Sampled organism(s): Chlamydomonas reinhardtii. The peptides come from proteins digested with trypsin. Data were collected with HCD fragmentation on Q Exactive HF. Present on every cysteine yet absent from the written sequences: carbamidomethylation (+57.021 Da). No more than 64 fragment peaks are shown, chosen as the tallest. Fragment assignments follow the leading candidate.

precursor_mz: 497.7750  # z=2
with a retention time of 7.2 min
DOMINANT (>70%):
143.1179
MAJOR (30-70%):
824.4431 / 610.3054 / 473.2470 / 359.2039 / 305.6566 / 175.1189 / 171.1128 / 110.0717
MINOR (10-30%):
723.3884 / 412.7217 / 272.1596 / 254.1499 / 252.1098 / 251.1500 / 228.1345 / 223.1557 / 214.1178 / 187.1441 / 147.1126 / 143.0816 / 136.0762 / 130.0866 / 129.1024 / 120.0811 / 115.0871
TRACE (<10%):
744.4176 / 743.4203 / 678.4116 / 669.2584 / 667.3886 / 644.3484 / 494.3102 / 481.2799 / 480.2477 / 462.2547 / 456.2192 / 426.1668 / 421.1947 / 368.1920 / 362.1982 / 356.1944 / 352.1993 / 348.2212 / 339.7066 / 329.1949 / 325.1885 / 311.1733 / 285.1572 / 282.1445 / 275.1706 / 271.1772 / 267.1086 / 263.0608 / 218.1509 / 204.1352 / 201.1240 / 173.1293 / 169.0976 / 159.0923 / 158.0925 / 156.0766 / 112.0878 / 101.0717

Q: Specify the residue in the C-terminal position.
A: R = arginine.

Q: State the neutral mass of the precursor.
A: Subtract 1.00728 from the m/z and multiply the result by 2: 993.535 Da.

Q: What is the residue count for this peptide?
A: It contains 9 residues.

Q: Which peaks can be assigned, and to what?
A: 143.1179 (a2+) | 610.3054 (y5+) | 110.0717 (immonium H) | 171.1128 (b2+) | 305.6566 (y5++) | 473.2470 (y4+) | 824.4431 (y7+) | 175.1189 (y1+) | 359.2039 (y3+) | 272.1596 (b3+) | 254.1499 (b3-H2O+) | 412.7217 (y7++) | 723.3884 (y6+) | 251.1500 (int LH) | 223.1557 (int LH-CO) | 252.1098 (int HN) | 158.0925 (y1-NH3+) | 456.2192 (y4-NH3+) | 362.1982 (y6++) | 112.0878 (immonium R-NH3) | 352.1993 (int TLH) | 462.2547 (y8++) | 201.1240 (int VT) | 173.1293 (int VT-CO)

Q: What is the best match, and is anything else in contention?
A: AVTLHNPSR
Probability: 0.99

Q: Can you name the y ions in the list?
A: y1, y3, y4, y5, y6, y7 and y8.

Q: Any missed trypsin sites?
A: No, none.

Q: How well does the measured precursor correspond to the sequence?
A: Calculated m/z: 497.7751; error: -0.1 ppm.

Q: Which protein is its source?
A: Cilia- and flagella-associated protein 65 (CFAP65, A8JFU2), residues 754 to 762 (other genes whose proteins hold it: 1).